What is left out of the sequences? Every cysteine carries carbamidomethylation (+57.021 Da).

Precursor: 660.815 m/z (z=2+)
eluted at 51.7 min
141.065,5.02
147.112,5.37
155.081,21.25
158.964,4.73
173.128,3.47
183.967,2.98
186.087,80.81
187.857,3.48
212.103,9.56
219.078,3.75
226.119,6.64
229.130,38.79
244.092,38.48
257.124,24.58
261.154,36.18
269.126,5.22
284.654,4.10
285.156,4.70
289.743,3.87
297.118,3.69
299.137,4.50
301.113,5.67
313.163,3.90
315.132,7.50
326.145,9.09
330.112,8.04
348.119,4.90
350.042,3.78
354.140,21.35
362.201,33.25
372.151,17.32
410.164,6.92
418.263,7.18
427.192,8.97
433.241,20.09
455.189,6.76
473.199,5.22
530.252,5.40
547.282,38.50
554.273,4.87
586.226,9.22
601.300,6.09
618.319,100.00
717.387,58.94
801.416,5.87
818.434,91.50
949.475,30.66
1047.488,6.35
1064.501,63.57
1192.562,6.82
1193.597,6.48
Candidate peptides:
  GAGADMTVANATNK, probability 99%
Mods: none; Chemical formula: C52H89N17O21S; Theoretical neutral mass: 1319.6140 Da; Bonds covered: 12 of 13; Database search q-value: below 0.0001; Taxon: Bdellovibrio bacteriovorus
Fragment annotation: y6 at 618.319 | y8 at 818.434 | b3 at 186.087 | y10 at 1064.501 | y7 at 717.387 | a4 at 229.130 | y5 at 547.282 | internal GAD at 244.092 | y2 at 261.154 | y3 at 362.201 | y9 at 949.475 | b4 at 257.124 | b5-H2O at 354.140 | y4 at 433.241 | b5 at 372.151 | b7-H2O at 586.226 | internal DMT-H2O at 330.112 | y12 at 1192.562 | y8-NH3 at 801.416 | y5-NH3 at 530.252 | y1 at 147.112 | internal DMT at 348.119 | internal VAN at 285.156

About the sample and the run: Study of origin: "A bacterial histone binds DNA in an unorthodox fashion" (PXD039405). Experimental condition: organism: Bdellovibrio bacteriovorus; material: cells; extract: whole cell extract; method: Q Exactive, HCD, 120 min gradient. Protein cleavage by trypsin. The experiment used HCD for fragmentation.